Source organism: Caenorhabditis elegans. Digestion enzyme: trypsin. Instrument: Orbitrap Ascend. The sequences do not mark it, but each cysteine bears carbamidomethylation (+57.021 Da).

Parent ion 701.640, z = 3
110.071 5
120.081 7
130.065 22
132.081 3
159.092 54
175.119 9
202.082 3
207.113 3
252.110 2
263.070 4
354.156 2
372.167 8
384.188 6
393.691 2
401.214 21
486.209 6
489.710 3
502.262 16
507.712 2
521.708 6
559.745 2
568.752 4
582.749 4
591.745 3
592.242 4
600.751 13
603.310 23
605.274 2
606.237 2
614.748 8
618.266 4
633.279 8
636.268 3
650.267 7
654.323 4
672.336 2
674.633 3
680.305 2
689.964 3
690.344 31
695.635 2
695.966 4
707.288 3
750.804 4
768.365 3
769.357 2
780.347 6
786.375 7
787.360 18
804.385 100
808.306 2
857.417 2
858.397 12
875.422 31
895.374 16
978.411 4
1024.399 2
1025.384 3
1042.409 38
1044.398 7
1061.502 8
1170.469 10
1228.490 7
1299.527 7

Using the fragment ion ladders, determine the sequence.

The neutral mass calculated from the precursor m/z 701.640 and charge 3+ is 2101.898 Da.

y series, read from the C-terminus, beginning at water plus a proton (19.018):
y1 175.119: +156.101 = R
y3 401.214: +226.095 = maybe E + P; order not shown
y4 502.262: +101.048 = T
y5 603.310: +101.048 = T
y6 690.344: +87.034 = S
y7 804.385: +114.041 = N
y8 875.422: +71.037 = A
y9 1061.502: +186.080 = W
Last y -> MH+ (whole peptide): 1041.40 = residues not identified by this step

Series: b; read from: N-terminus; start: a proton (1.007):
b ion 372.167: +371.160 = residues not identified by this step
b ion 486.209: +114.042 = N
b ion 633.279: +147.070 = F
b ion 780.347: +147.068 = F
b ion 895.374: +115.027 = D
b ion 1042.409: +147.035 = M(+15.99)
b ion 1228.490: +186.081 = W
b ion 1299.527: +71.037 = A

What the steps support is <371.160>NFFDM(ox)WANSTT<226.095>R; they leave the rest open.

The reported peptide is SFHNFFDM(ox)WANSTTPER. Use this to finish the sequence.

The gap of 371.160 is SFH, calculated 371.159.
The gap of 226.095 is PE, calculated 226.095.
The peptide's calculated mass is 2101.895 Da.

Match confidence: 99%
Peak assignments:
y1: 175.119
y3: 401.214
y4: 502.262
y5: 603.310
y6: 690.344
y7: 804.385
y8: 875.422
y9: 1061.502
b3: 372.167
b4: 486.209
b5: 633.279
b6: 780.347
b7: 895.374
b8: 1042.409
b8^2: 521.708
b9: 1228.490
b9^2: 614.748
b10: 1299.527
b10^2: 650.267
b11^2: 707.288
b12^2: 750.804
y3-17: 384.188
y6-18: 672.336
y7-18: 786.375
y7-17: 787.360
y7-18^2: 393.691
y8-18: 857.417
y8-17: 858.397
b3-18: 354.156
b8-64: 978.411
b8-18: 1024.399
b8-17: 1025.384
b9-17^2: 606.237
a2: 207.113
precursor-64^3: 680.305
precursor-18^3: 695.635
precursor-17^3: 695.966
int. NS: 202.082
int. HN: 252.110
int. DM(ox): 263.070
imm(H): 110.071
imm(F): 120.081
imm(W): 159.092